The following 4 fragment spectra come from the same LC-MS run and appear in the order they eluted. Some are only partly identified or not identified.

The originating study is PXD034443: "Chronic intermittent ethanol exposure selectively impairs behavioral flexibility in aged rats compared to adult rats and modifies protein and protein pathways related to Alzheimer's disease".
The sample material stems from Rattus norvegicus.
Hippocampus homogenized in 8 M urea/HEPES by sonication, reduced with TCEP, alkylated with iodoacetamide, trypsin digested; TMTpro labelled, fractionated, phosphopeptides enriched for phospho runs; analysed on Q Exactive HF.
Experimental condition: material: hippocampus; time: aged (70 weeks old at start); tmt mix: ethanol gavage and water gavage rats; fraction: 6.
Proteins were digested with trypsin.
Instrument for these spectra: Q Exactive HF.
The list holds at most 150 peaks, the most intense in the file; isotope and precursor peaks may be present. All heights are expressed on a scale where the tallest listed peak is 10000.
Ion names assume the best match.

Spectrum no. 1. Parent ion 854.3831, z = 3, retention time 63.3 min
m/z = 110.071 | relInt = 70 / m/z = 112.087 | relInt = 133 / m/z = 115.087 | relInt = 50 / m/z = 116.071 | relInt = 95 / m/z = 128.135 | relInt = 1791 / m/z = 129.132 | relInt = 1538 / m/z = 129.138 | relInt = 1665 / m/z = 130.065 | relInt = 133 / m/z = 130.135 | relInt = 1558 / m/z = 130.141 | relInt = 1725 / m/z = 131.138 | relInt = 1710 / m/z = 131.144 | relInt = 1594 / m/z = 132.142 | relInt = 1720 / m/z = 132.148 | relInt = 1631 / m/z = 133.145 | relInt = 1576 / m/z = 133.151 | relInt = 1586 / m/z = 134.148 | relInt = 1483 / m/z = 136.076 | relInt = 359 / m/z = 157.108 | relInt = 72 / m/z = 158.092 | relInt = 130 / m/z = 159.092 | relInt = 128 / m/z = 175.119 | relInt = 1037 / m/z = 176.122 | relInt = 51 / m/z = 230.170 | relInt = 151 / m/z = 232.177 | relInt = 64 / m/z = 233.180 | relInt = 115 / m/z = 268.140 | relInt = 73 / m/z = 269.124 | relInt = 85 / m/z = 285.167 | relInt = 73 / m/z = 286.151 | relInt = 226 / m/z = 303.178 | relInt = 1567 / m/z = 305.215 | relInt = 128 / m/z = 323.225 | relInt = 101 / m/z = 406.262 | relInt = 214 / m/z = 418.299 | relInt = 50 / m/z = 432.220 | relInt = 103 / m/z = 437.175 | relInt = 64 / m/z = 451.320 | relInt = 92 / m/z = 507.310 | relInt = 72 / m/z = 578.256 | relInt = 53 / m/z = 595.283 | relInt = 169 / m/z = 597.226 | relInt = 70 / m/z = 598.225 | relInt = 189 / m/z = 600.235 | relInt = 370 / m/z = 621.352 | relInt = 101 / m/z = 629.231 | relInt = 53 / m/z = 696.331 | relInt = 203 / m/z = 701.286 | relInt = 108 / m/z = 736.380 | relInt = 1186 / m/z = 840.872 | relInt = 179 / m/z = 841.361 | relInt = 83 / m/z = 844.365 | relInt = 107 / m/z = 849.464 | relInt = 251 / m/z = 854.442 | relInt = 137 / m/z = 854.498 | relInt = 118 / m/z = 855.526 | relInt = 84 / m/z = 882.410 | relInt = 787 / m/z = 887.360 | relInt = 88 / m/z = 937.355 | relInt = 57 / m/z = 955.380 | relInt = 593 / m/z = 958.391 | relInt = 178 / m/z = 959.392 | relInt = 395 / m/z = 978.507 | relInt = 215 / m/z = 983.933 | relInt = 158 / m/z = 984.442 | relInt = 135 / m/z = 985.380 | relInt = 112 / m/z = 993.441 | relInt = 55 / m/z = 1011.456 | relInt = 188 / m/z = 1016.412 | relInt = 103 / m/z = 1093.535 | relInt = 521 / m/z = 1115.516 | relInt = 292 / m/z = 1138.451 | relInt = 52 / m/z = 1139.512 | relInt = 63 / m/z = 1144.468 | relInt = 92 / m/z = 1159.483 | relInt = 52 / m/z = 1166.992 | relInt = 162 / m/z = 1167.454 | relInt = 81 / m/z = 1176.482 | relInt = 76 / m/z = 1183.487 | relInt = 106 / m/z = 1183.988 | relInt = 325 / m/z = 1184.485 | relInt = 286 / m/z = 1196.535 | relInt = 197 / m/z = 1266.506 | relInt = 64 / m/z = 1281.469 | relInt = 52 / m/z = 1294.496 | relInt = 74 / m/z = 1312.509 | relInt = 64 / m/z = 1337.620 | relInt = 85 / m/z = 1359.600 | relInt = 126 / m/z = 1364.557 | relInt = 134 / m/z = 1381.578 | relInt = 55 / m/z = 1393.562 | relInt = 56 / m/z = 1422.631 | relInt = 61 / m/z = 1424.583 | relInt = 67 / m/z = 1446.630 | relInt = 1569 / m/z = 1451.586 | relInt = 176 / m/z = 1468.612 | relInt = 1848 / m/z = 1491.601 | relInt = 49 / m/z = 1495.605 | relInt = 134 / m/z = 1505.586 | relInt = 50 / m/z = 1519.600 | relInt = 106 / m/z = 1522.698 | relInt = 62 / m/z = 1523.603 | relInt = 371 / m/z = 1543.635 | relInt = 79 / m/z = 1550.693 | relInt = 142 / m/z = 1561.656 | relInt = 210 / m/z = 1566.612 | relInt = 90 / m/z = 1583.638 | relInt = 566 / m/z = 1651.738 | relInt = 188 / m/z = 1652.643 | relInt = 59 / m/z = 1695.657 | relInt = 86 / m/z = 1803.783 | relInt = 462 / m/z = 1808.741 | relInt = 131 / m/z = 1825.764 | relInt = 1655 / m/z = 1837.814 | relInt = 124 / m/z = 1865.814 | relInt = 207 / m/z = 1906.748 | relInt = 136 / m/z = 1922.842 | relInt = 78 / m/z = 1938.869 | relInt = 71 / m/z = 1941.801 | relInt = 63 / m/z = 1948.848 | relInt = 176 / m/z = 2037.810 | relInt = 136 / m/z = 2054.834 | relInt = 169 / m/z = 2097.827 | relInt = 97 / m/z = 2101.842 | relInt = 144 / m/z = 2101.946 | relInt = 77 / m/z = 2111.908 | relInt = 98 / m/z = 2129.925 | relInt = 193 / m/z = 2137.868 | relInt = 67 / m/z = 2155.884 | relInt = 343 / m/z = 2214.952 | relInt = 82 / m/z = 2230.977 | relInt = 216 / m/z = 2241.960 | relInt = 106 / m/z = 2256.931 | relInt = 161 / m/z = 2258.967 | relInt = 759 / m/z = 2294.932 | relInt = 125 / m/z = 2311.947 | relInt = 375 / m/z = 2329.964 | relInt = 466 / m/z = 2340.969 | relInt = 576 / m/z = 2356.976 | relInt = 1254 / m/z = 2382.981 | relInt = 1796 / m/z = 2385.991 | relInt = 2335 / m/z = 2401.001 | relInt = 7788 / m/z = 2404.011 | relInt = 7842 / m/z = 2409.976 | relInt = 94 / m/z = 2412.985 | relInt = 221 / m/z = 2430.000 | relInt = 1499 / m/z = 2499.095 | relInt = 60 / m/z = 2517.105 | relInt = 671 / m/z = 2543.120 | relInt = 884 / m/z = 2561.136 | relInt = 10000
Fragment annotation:
- 112.087: imm R-NH3
- 128.135: tag reporter
- 129.132: tag reporter
- 129.138: tag reporter
- 130.135: tag reporter
- 130.141: tag reporter
- 131.138: tag reporter
- 131.144: tag reporter
- 132.142: tag reporter
- 132.148: tag reporter
- 133.145: tag reporter
- 133.151: tag reporter
- 134.148: tag reporter
- 136.076: imm Y
- 157.108: y1-H2O
- 158.092: y1-NH3
- 159.092: imm W
- 175.119: y1
- 176.122: y1 13C
- 285.167: y2-H2O
- 286.151: y2-NH3
- 303.178: y2
- 305.215: whole tag
- 406.262: b1
- 432.220: y3
- 507.310: b2
- 578.256: y4-NH3
- 595.283: y4
- 621.352: b3
- 696.331: y5
- 736.380: b4
- 849.464: b5
- 882.410: y6
- 978.507: b6
- 993.441: y7-H2O
- 1011.456: y7
- 1115.516: b7
- 1139.512: y8
- 1196.535: y9
- 1359.600: y10
- 1422.631: b10
- 1446.630: y11
- 1522.698: a11
- 1550.693: b11
- 1566.612: y12-NH3
- 1583.638: y12
- 1695.657: y13-NH3
- 1808.741: y14-NH3
- 1825.764: y14
- 1837.814: a13
- 1865.814: b13
- 1948.848: b14-H2O
- 2037.810: y16-NH3
- 2054.834: y16
- 2111.908: b15-H2O
- 2129.925: b15
- 2137.868: y17-H2O
- 2155.884: y17
- 2230.977: a16
- 2241.960: b16-NH3
- 2258.967: b16
- 2561.136: precursor
Candidate peptides: {"(tmtpro)-TTNDLEDSYGQEWTYEQR and a sodium ion in place of a proton (+21.982 Da), position not fixed by the fragments": 0.90}

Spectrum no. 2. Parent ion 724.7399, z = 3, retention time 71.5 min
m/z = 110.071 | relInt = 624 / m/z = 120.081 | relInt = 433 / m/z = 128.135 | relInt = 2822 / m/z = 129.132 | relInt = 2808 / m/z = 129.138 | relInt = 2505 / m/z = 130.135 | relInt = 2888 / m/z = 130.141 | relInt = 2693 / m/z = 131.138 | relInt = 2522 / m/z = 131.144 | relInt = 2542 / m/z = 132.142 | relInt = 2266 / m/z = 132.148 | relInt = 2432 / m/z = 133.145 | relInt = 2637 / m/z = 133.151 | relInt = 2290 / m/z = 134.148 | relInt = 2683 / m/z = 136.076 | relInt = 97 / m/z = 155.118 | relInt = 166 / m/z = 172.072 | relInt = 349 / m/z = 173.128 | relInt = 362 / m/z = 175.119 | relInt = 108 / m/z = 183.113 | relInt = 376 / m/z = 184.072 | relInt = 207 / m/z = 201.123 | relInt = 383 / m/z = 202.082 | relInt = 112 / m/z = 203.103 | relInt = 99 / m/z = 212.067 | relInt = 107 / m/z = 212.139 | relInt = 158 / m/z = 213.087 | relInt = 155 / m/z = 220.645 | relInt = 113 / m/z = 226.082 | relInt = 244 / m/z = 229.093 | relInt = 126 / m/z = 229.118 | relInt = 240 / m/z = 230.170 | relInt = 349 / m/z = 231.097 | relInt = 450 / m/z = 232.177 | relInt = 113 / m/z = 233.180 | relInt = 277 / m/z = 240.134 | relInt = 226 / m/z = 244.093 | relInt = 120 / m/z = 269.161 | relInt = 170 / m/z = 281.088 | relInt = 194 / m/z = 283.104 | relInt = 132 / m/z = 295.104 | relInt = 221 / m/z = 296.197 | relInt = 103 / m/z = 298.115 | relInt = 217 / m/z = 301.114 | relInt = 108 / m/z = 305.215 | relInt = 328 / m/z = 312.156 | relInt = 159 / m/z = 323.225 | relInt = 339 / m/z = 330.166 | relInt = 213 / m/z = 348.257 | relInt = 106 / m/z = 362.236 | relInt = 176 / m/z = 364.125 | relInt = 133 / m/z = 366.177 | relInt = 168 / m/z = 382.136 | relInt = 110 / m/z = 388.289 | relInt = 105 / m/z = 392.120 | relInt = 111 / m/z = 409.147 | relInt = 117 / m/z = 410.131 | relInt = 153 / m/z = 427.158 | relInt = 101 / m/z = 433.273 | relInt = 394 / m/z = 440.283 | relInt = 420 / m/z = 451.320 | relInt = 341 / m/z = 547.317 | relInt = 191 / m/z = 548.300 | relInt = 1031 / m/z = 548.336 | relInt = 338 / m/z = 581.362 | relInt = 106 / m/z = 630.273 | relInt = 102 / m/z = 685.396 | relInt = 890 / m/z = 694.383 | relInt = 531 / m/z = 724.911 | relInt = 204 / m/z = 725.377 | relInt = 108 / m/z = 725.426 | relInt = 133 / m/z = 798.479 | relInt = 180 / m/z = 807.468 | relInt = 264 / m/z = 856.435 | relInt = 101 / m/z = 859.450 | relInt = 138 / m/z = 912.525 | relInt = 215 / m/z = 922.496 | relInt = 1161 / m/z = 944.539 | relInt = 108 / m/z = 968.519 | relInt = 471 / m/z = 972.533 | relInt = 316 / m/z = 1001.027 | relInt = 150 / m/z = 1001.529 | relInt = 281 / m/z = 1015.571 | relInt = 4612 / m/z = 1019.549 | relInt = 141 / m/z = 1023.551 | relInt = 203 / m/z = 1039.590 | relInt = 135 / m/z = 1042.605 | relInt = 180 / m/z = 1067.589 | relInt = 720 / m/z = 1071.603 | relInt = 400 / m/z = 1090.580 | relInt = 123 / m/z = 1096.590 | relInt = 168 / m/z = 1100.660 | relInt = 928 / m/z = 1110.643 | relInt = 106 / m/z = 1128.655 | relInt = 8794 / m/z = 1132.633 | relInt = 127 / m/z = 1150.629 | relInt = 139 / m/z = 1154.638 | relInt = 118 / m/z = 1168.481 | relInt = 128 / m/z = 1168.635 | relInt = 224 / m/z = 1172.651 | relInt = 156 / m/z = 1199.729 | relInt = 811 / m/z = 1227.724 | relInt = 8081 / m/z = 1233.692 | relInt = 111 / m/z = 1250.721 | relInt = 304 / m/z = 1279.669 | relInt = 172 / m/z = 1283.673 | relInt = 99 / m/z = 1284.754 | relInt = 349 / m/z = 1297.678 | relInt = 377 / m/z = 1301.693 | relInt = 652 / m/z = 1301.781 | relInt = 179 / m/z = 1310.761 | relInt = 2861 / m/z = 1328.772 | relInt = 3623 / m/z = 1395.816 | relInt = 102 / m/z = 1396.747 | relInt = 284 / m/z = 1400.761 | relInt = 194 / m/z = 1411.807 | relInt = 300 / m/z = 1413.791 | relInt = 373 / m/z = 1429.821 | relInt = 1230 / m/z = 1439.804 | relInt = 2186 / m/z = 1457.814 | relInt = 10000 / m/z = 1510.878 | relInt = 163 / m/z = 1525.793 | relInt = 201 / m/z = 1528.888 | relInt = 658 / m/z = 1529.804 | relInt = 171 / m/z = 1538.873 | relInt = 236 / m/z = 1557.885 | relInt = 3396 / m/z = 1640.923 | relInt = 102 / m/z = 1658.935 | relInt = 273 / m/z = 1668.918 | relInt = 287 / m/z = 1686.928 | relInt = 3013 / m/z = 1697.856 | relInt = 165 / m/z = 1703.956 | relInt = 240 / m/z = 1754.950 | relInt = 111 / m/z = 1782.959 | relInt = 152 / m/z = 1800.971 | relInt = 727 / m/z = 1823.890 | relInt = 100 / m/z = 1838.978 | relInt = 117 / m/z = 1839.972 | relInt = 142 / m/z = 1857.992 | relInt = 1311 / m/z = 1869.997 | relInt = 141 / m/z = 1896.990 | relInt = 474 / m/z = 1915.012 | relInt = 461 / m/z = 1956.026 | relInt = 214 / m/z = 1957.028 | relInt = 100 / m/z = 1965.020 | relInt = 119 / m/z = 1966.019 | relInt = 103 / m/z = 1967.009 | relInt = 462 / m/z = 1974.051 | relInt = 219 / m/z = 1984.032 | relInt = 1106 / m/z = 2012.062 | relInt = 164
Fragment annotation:
- 110.071: imm H
- 120.081: imm F
- 128.135: tag reporter
- 129.132: tag reporter
- 129.138: tag reporter
- 130.135: tag reporter
- 130.141: tag reporter
- 131.138: tag reporter
- 131.144: tag reporter
- 132.142: tag reporter
- 132.148: tag reporter
- 133.145: tag reporter
- 133.151: tag reporter
- 134.148: tag reporter
- 305.215: whole tag
- 433.273: b1
- 451.320: y1
- 547.317: b2
- 548.336: y2
- 685.396: y3
- 694.383: b3
- 798.479: y4
- 807.468: b4
- 912.525: y5
- 922.496: b5
- 1001.529: b6-H2O
- 1019.549: b6
- 1023.551: y6-NH3
- 1132.633: b7
- 1233.692: y8-NH3
- 1250.721: y8
Candidate peptides: {"(tmtpro)-QNFIDPLQNLHD(-h2o)K(tmtpro)": 0.40}

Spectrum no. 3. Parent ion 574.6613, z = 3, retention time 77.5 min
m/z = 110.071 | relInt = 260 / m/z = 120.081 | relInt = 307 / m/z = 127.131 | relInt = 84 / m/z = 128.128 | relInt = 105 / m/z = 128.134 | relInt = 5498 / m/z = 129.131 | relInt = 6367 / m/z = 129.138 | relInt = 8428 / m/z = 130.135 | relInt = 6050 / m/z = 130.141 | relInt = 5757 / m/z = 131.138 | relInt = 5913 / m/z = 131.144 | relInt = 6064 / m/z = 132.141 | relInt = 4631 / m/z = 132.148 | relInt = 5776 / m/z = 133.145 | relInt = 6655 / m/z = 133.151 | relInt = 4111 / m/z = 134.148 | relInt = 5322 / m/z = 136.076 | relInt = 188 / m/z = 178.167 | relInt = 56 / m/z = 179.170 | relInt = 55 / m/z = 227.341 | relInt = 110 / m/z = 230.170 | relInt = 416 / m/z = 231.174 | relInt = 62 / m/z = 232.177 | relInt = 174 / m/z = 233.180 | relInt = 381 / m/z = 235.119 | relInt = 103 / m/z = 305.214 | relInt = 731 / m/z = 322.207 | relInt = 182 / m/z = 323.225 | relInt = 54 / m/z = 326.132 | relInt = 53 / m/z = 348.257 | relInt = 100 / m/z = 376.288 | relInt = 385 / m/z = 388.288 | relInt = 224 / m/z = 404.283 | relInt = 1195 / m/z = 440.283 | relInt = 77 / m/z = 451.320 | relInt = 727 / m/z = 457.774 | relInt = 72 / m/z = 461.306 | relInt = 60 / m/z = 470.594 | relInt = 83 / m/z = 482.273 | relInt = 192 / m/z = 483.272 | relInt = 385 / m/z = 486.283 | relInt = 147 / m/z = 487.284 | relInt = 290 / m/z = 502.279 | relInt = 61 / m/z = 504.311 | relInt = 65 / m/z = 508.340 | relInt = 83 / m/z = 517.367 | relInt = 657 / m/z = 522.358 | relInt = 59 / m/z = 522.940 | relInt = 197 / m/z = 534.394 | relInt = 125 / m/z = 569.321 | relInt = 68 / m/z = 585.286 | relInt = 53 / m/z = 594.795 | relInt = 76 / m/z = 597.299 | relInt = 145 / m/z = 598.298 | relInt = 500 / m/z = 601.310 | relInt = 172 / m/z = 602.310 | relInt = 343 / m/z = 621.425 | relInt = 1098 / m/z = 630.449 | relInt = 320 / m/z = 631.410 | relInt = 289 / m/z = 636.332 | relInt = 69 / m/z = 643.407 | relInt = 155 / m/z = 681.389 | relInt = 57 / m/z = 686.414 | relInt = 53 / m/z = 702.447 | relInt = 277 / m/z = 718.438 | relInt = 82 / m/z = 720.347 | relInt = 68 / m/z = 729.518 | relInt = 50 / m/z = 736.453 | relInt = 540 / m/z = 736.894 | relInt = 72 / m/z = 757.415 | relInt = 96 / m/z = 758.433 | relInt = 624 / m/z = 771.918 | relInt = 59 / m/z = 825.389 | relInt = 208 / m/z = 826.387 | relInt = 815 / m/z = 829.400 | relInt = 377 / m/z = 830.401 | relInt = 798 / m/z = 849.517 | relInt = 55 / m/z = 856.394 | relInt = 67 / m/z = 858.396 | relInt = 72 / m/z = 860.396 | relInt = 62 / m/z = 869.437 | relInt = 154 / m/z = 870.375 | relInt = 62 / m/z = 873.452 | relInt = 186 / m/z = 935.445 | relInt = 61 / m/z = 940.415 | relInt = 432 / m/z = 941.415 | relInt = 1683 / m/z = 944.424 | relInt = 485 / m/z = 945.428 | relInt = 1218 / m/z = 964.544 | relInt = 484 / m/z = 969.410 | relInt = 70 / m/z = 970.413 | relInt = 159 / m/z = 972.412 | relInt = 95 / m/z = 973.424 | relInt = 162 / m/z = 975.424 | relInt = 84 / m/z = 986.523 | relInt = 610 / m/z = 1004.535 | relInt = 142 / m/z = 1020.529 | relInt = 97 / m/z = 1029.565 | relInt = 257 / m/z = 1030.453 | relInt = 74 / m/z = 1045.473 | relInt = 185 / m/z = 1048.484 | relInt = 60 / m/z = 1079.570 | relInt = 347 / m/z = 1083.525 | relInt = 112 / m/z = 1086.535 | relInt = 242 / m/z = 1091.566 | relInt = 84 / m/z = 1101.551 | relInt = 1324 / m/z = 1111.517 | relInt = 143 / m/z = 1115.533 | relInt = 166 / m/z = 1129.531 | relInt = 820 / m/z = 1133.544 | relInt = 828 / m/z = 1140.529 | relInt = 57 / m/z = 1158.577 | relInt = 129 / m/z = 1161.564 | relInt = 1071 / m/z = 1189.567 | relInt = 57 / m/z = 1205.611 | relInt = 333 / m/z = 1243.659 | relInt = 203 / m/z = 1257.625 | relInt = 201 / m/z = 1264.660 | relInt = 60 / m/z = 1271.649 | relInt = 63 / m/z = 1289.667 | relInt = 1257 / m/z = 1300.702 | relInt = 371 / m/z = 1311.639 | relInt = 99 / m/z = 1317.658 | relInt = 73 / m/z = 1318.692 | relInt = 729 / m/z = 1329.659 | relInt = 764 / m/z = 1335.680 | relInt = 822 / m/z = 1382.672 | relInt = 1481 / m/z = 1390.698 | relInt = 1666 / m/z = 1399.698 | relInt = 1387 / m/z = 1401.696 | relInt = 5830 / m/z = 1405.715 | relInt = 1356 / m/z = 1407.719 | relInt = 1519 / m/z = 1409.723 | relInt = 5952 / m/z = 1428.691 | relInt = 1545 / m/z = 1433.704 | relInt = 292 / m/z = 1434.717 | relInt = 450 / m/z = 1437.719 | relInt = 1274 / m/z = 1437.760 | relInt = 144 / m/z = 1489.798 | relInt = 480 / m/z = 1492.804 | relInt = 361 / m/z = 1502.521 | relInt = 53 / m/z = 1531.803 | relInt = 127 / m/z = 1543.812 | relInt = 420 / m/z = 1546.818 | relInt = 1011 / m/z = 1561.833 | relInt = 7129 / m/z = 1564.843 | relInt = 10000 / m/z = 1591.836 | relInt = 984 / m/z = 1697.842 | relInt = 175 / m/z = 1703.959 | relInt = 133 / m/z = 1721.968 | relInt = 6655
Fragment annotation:
- 120.081: imm F
- 127.131: tag reporter
- 128.128: tag reporter
- 128.134: tag reporter
- 129.131: tag reporter
- 129.138: tag reporter
- 130.135: tag reporter
- 130.141: tag reporter
- 131.138: tag reporter
- 131.144: tag reporter
- 132.141: tag reporter
- 132.148: tag reporter
- 133.145: tag reporter
- 133.151: tag reporter
- 134.148: tag reporter
- 305.214: whole tag
- 376.288: a1
- 404.283: b1
- 451.320: y1
- 517.367: b2
- 594.795: y8-NH3²⁺
- 621.425: y3
- 631.410: b3
- 702.447: b4
- 718.438: y4-H2O
- 736.453: y4
- 849.517: b5
- 986.523: b6
- 1020.529: y6
- 1091.566: y7
- 1101.551: b7
- 1158.577: b8
- 1205.611: y8
- 1243.659: a9
- 1271.649: b9
- 1318.692: y9
- 1721.968: precursor
Candidate peptides: {"(tmtpro)-VINAFDDGLK(tmtpro), carrying a sodium ion in place of a proton (+21.982 Da) at an undetermined site": 0.40}

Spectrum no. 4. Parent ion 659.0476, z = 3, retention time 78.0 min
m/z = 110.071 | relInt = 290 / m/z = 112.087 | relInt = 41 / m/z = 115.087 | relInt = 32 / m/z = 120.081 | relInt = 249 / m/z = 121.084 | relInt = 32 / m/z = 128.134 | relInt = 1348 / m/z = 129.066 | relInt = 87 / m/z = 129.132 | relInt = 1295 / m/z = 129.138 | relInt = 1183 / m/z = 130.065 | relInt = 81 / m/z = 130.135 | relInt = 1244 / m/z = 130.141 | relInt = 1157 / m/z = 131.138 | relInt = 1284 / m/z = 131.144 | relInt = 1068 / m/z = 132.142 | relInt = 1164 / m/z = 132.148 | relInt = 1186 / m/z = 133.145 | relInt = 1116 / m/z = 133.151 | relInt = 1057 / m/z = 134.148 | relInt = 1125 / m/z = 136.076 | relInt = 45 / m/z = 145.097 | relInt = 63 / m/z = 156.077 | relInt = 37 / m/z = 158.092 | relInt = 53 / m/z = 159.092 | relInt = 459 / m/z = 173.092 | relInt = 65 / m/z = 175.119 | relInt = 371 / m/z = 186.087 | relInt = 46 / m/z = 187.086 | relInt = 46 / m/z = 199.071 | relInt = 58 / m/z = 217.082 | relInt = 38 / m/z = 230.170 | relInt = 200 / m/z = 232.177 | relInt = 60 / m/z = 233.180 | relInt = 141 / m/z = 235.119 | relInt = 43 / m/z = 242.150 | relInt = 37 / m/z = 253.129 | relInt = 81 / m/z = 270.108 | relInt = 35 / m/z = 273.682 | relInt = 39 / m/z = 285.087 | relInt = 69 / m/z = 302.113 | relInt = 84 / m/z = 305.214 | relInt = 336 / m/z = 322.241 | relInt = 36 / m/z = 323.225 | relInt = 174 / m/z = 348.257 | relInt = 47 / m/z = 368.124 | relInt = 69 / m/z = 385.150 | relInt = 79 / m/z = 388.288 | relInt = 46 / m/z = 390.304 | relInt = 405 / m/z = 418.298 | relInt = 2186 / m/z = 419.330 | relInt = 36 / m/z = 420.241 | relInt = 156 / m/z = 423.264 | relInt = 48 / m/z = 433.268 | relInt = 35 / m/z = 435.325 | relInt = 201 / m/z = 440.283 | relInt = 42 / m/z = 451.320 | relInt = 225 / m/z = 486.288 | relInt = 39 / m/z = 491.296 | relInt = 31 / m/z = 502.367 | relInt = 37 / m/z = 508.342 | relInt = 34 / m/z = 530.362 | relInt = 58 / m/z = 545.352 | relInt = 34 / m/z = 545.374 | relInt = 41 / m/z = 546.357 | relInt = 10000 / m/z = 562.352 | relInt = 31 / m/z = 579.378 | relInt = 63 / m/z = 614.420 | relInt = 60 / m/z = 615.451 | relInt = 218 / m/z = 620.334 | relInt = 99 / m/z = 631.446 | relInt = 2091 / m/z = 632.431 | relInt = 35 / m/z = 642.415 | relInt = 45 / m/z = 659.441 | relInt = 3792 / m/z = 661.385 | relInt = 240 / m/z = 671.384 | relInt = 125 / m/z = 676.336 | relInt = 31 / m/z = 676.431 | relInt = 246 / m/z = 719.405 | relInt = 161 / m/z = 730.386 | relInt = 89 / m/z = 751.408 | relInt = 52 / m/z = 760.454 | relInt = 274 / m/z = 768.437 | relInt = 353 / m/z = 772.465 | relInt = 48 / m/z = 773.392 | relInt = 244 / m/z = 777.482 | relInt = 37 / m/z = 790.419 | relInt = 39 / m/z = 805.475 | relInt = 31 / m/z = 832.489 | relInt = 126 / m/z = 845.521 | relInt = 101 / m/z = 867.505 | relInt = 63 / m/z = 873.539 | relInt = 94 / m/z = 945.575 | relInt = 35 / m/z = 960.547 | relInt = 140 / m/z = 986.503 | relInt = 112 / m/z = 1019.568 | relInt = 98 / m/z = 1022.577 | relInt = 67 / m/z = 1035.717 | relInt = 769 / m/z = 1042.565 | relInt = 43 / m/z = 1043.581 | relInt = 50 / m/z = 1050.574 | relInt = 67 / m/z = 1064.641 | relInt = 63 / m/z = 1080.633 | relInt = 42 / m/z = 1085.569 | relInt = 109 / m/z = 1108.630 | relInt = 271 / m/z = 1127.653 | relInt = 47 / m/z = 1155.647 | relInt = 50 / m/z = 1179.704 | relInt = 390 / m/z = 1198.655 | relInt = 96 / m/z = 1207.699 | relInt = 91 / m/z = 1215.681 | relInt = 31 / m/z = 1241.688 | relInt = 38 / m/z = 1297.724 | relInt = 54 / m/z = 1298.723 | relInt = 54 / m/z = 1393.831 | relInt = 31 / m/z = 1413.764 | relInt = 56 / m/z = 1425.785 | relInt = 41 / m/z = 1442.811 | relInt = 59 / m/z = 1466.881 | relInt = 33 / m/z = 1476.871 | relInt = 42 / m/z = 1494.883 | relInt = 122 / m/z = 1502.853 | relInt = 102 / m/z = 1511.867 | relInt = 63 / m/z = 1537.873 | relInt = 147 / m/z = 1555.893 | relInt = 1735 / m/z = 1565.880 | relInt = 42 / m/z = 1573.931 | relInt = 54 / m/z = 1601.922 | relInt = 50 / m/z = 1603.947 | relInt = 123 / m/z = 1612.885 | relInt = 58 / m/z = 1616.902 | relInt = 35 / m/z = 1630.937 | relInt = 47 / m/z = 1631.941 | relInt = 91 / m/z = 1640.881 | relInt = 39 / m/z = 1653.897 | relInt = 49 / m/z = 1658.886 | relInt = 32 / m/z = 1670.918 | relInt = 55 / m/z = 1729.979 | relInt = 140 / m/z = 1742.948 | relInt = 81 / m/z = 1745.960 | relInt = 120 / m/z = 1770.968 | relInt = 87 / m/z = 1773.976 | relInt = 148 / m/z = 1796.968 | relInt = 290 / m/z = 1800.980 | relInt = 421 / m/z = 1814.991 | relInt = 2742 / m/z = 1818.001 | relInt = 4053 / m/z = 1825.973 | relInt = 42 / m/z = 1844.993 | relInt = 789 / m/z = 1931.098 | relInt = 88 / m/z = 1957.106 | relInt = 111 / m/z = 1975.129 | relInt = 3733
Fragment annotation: no assignments
Candidate peptides: unidentified